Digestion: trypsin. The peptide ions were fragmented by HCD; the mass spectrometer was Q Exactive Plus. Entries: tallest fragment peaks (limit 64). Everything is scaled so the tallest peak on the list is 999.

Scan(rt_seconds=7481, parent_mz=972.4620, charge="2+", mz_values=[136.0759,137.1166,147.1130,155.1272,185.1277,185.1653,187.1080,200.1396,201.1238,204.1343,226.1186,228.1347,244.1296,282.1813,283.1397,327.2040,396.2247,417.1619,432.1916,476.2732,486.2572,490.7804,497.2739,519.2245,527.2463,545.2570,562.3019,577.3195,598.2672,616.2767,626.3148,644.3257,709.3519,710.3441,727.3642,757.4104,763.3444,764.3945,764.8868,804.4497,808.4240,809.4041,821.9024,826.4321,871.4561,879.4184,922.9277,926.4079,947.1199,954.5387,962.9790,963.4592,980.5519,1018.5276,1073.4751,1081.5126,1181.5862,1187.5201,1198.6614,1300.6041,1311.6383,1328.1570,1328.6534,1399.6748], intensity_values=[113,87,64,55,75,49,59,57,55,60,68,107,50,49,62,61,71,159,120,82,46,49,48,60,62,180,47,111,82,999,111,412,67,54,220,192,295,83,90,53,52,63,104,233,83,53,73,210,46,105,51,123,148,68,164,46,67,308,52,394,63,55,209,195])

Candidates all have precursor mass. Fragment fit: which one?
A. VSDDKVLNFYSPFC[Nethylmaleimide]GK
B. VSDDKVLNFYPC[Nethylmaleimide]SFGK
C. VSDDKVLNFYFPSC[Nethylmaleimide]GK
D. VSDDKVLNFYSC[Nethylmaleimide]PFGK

C - VSDDKVLNFYFPSC[Nethylmaleimide]GK. Matched b and y ions per candidate: 21 for A, 20 for B, 24 for C and 20 for D.

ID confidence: good, 90%
Ions assigned: 616.2767 is y5, 644.3257 is b6, 1300.6041 is y10, 1187.5201 is y9, 763.3444 is y6, 926.4079 is y7, 1328.6534 is b11, 1399.6748 is y11, 757.4104 is b7, 545.2570 is b5, 1073.4751 is y8, 417.1619 is b4, 963.4592 is p-H2O(2+), 432.1916 is y3, 136.0759 is immonium Y, 626.3148 is b6-H2O, 228.1347 is int(LN), 821.9024 is y13(2+), 871.4561 is b8, 764.3945 is y12(2+), 598.2672 is y5-H2O, 922.9277 is y15(2+), 1018.5276 is b9, 1181.5862 is b10, 147.1130 is y1, 1311.6383 is b11-NH3, 527.2463 is b5-H2O, 327.2040 is int(VLN), 204.1343 is y2, 519.2245 is y4, 187.1080 is b2, 200.1396 is int(LN-CO), 879.4184 is y14(2+), 244.1296 is int(DK)